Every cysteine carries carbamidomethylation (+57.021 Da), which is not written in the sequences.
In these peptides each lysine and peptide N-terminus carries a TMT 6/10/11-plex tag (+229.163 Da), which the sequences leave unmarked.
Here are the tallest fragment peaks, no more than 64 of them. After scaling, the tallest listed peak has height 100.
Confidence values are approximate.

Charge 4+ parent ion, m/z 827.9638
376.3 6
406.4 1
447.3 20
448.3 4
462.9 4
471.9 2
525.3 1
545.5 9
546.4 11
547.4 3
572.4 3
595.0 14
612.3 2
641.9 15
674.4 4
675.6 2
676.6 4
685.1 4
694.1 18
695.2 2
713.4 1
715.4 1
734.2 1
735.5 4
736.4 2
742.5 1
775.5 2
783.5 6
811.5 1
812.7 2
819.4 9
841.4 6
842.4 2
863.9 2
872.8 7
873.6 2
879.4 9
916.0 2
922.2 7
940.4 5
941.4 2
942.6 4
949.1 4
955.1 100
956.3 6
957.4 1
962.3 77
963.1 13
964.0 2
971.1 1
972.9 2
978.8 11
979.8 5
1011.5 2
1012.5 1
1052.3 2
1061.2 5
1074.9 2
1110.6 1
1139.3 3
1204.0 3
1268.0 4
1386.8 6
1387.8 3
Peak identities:
ion	m/z
y1+	376.3
y2+	447.3
y3+	546.4
y4+	674.4
y5+	775.5
y11+	1386.8
y11++	694.1
y12++	872.8
y15++	1061.2
b6+	742.5
b8+	942.6
b9++	545.5
b10++	595.0
b13++	783.5
b14++	962.3
b18++	1139.3
b23+++	955.1
y2+ M+1	448.3
y3+ M+1	547.4
y4+ M+1	675.6
y11+ M+1	1387.8
Plausible peptides:
1) ATGSPVSIFVYDVKPGAEEQTQVAK | confident, 99%
Modified residues: only the fixed ones | Formula: C141[13C]12H245N32[15N]3O45 | Monoisotopic mass: 3307.8272 Da | Share of listed intensity explained: 66% | Taxon: Homo sapiens | Measured neutral mass: 3307.826 Da | Residues the ladder does not order: A1-V6, S7-I8, Y11-V13, P15-E18, E19-Q20

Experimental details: The sample derives from Homo sapiens. The sample: fraction: 17. Proteins were subjected to digestion with trypsin. Setup: Orbitrap Fusion Lumos, CID. MS2 resolution: low (0.5 m/z tolerance).